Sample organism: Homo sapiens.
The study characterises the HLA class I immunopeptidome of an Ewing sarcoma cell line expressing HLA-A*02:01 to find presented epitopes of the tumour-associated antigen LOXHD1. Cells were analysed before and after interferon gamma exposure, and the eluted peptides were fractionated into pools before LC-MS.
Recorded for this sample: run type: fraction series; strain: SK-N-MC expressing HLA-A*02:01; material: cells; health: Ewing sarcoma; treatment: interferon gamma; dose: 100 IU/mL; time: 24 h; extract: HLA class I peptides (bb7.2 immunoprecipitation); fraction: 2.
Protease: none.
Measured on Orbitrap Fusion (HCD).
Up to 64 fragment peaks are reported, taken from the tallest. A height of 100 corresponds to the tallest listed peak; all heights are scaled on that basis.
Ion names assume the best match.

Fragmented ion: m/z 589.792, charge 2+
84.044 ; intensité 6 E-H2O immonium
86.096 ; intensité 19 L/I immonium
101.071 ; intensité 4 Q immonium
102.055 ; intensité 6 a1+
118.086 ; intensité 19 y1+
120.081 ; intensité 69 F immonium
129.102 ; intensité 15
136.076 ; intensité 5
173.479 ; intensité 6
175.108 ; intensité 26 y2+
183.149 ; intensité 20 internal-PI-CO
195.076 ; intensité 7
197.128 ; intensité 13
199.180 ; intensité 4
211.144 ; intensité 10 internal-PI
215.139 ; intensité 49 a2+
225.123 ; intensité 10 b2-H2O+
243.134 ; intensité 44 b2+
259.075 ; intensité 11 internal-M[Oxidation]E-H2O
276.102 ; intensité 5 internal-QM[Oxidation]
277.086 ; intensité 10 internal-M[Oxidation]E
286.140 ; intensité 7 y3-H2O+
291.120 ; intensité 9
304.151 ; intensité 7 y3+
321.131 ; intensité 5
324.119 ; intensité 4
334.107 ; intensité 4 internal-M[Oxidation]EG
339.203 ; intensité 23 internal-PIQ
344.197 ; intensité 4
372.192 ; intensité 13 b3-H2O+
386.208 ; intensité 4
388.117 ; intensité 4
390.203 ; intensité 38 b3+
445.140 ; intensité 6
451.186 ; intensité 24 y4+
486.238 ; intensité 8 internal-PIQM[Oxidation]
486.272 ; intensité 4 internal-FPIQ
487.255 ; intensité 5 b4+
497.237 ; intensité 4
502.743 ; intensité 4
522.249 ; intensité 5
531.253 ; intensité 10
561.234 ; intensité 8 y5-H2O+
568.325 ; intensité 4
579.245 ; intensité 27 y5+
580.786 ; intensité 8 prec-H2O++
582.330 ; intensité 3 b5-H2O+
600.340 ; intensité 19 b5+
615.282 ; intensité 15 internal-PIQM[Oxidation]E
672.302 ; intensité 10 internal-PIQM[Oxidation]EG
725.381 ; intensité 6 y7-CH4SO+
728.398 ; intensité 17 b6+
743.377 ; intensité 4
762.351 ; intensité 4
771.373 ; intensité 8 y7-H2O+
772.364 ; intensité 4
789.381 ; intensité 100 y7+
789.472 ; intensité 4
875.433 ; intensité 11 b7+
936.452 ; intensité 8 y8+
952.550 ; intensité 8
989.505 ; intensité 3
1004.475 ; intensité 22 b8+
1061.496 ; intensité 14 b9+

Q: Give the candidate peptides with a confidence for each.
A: ELFPIQM[Oxidation]EGV
Reliability: 99%